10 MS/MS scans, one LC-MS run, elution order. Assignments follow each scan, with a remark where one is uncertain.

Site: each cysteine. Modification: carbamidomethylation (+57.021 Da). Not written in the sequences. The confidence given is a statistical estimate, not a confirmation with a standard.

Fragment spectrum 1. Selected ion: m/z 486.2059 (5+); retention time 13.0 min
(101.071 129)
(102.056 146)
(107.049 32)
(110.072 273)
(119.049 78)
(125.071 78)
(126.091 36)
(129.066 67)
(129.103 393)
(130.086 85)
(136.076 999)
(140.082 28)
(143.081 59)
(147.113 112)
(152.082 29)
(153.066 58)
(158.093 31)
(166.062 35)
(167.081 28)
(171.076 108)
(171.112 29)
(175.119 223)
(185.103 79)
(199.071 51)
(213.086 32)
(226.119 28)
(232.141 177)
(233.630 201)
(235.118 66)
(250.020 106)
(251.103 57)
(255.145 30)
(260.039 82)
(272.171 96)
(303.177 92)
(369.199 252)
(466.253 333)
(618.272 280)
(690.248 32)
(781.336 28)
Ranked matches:
1. (ac)-KGSSTDYQESM(ox)DTDKDDPHGR [0.30]
2. another sequence or form [0.70]
Marked peaks:
immonium Q	101.071
immonium E	102.056
immonium H	110.072
immonium Y	136.076
y1-NH3	158.093
b1	171.112
y1	175.119
y3^2	185.103
int. DP	213.086
y2	232.141
y4^2	233.630
int. PH	235.118
y3	369.199
y4	466.253
b6	618.272
b7	781.336

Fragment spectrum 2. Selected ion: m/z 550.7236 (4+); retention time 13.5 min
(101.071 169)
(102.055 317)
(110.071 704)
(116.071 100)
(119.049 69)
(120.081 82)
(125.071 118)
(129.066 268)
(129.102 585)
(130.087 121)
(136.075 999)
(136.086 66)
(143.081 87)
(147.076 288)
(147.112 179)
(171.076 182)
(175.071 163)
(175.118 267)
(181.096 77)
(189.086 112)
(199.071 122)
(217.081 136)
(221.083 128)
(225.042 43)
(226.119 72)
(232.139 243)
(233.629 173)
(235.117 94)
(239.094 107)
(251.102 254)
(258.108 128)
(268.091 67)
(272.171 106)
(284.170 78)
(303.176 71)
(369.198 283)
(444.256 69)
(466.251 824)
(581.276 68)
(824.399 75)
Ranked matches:
1. SSTDYQESM(ox)DTDKDDPHGR [0.90]
Marked peaks:
immonium Q	101.071
immonium E	102.055
immonium H	110.071
immonium Y	136.075
a2	147.076
int. ST-H2O	171.076
b2	175.071
y1	175.118
int. ST	189.086
int. TD-H2O	199.071
int. TD	217.081
y2	232.139
y4^2	233.629
int. PH	235.117
b3-H2O	258.108
y3	369.198
y4	466.251
y5	581.276
y7	824.399

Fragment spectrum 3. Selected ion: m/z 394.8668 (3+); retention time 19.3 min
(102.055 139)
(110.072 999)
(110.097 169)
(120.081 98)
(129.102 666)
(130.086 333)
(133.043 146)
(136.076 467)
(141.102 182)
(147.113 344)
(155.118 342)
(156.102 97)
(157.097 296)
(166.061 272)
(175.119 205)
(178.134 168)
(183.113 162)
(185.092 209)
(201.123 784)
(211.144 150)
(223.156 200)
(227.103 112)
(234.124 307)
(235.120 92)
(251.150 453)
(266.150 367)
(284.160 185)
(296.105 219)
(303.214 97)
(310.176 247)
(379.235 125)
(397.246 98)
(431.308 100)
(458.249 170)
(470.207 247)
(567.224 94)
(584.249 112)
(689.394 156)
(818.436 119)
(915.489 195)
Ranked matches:
1. (+26)-EKITTNCYK [0.80]
2. another sequence or form [0.20]
Marked peaks:
immonium E	102.055
y1-H2O	129.102
y1-NH3	130.086
immonium C(cam)	133.043
immonium Y	136.076
y1	147.113
b2-H2O	266.150
b2	284.160
y2	310.176
b3-H2O	379.235
b3	397.246
y3	470.207
y4-NH3	567.224
y4	584.249

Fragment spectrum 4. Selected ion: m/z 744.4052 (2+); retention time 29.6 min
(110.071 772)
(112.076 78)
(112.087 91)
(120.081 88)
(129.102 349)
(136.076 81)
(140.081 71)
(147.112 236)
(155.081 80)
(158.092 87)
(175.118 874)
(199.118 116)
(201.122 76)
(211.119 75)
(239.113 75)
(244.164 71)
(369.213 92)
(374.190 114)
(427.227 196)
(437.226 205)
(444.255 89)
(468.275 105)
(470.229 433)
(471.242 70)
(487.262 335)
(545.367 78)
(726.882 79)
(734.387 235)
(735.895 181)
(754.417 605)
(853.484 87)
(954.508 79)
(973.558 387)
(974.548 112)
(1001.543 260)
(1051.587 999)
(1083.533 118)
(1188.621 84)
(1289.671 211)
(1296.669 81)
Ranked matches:
1. (ac)-RTHPTVPGIPGGTR [0.40]
2. another sequence or form [0.60]
Marked peaks:
immonium H	110.071
immonium R-NH3	112.087
int. PG	155.081
y1-NH3	158.092
y1	175.118
b1	199.118
int. TV	201.122
int. TH-CO	211.119
int. TH	239.113
b3	437.226
y5-NH3	470.229
y5	487.262
b6	734.387
precursor-NH3^2	735.895
y8	754.417
y9	853.484
a9	973.558
b9	1001.543
y11	1051.587
y13	1289.671
b13-NH3	1296.669

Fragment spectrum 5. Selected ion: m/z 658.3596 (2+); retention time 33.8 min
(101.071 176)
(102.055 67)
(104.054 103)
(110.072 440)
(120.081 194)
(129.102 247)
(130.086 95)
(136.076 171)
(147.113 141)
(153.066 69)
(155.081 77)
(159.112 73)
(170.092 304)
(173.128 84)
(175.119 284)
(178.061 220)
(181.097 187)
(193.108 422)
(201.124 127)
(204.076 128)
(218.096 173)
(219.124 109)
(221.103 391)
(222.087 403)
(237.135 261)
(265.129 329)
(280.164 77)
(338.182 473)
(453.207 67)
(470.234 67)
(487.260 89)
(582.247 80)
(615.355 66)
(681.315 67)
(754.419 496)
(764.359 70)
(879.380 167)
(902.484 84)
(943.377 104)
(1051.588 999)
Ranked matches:
1. (+26)-THPTVPGIPGGTR [0.35]
2. another sequence or form [0.65]
Marked peaks:
immonium H	110.072
y1	175.119
a2	237.135
b2	265.129
y5-NH3	470.234
y5	487.260
y8	754.419
y11	1051.588

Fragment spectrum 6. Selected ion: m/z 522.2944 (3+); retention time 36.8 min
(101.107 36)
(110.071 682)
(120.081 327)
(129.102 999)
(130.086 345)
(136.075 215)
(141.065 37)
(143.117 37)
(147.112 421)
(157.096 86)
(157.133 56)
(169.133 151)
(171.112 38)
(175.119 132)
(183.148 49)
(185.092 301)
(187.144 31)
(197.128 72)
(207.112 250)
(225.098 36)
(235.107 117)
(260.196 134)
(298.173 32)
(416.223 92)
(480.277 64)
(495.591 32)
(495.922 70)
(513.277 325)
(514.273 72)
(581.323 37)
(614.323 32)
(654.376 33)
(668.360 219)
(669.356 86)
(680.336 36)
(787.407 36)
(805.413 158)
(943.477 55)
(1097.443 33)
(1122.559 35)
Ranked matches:
1. (+26)-TGLPVKTDITPGPSR [0.85]
2. another sequence or form [0.15]
Marked peaks:
immonium K	101.107
a2	157.096
y1	175.119
b2	185.092
b3	298.173
y4	416.223
y5	513.277
y6	614.323
y9	943.477

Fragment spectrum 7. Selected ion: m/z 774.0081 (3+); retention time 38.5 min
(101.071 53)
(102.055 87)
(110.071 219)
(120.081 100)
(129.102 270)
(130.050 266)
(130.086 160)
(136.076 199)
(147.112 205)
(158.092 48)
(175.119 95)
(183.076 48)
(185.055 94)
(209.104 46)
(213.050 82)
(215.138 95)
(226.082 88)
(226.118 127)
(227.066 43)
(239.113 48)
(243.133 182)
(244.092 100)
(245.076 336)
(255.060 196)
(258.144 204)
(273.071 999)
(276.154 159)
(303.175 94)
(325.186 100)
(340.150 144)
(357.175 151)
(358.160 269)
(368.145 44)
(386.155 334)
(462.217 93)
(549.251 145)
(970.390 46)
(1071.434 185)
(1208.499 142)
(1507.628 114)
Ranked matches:
1. (ac)-DDIIENAPTTHTEEYSGEEK [0.85]
2. another sequence or form [0.15]
Marked peaks:
immonium E	102.055
immonium H	110.071
y1-H2O	129.102
a1	130.050
y1-NH3	130.086
immonium Y	136.076
y1	147.112
int. IE-CO	215.138
int. EN-H2O	226.082
int. TH	239.113
int. IE	243.133
int. EN	244.092
a2	245.076
b2-H2O	255.060
y2-H2O	258.144
b2	273.071
y2	276.154
int. IEN	357.175
a3	358.160
b3-H2O	368.145
b3	386.155
y4	462.217
y5	549.251
y8	970.390
y9	1071.434
y10	1208.499
y13	1507.628

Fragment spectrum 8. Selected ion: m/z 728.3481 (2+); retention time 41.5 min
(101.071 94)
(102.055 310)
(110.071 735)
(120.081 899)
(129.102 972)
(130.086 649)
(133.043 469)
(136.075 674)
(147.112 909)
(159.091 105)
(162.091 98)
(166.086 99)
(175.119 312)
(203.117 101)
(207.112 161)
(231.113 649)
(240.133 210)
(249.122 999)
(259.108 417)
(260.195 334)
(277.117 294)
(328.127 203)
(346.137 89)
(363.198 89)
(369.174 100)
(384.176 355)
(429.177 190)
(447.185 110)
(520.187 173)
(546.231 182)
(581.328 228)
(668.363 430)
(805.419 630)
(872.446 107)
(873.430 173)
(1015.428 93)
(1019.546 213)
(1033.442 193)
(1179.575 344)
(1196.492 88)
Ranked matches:
1. (ac)-SFCTIHSTGYLK [0.85]
2. another sequence or form [0.15]
Marked peaks:
a1	102.055
immonium H	110.071
immonium F	120.081
y1-H2O	129.102
y1-NH3	130.086
immonium C(cam)	133.043
immonium Y	136.075
y1	147.112
a2	249.122
b2-H2O	259.108
y2	260.195
b2	277.117
b7-H2O^2	429.177
b4-H2O	520.187
y5	581.328
y6	668.363
y7	805.419
b9-H2O	1015.428
y9	1019.546
b9	1033.442
y10	1179.575
b10	1196.492

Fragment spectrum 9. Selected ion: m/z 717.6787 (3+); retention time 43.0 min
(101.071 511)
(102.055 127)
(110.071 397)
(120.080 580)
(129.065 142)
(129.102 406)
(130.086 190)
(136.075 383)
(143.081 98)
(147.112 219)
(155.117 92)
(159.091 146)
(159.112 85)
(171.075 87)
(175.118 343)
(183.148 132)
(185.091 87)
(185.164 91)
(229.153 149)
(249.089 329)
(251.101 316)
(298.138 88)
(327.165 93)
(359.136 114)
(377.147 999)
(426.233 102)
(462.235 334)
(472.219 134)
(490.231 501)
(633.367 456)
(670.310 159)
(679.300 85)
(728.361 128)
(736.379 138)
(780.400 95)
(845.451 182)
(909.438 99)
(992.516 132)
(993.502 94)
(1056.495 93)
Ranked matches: unidentified

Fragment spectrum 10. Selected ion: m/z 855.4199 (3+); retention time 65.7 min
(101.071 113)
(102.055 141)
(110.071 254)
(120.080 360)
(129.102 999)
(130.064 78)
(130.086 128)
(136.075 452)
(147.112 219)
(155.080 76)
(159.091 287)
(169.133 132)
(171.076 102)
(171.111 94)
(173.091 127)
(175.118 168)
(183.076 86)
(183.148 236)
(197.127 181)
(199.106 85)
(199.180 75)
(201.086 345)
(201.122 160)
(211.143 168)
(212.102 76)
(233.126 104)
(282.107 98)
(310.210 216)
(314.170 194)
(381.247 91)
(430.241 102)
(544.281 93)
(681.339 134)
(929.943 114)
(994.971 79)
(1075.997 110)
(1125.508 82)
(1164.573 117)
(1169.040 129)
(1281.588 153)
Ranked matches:
1. KVWYEWAVTAPVCSAIHNPTGR with a sodium ion in place of a proton (+21.982 Da); the site is not settled [0.40]
2. another sequence or form [0.60]
Marked peaks:
immonium H	110.071
immonium Y	136.075
immonium W	159.091
y1	175.118
b2-NH3	211.143
y4	430.241
y5	544.281
y6	681.339
y19^2	1075.997
y20^2	1169.040

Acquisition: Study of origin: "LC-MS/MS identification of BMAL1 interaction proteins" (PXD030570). Species: Homo sapiens. The study examines how the circadian clock protein BMAL1 protects primate mesenchymal progenitor cells from aging by stabilizing heterochromatin and silencing LINE1. This dataset identifies BMAL1-interacting proteins by pull-down with BMAL1 as bait compared with a luciferase (Luc) control, followed by LC-MS/MS. Proteolysis was carried out with trypsin. Fragmentation: HCD; instrument: Q Exactive.